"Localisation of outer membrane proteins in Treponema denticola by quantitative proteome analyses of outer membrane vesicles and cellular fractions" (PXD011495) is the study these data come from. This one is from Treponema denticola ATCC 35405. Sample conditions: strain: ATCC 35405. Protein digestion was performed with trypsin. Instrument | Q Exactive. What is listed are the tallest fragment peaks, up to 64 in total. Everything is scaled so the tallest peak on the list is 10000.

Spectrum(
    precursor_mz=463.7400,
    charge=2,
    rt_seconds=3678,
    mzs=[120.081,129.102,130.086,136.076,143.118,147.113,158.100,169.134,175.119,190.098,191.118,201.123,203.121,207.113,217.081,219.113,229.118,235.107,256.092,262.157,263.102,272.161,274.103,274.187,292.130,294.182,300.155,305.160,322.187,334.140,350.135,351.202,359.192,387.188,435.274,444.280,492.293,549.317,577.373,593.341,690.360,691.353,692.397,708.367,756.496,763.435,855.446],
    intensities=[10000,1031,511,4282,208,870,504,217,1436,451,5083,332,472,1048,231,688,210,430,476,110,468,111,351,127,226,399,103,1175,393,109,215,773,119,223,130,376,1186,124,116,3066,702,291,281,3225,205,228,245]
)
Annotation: 175.119: y1, 322.187: y2, 435.274: y3, 492.293: y4, 593.341: y5, 708.367: y6, 219.113: b2, 334.140: b3, 305.160: y2-17, 690.360: y6-18, 191.118: a2, 217.081: int DT, 235.107: int FD-28, 256.092: int DTG-18, 263.102: int FD, 272.161: int TGI, 274.103: int DTG, 387.188: int DTGI, 120.081: F immonium
Peptide: AFDTGIFR [secure]
PTMs: none
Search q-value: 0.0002
Species: Treponema denticola
Measured neutral mass: 925.465 Da
Order taken from the database: A1-F2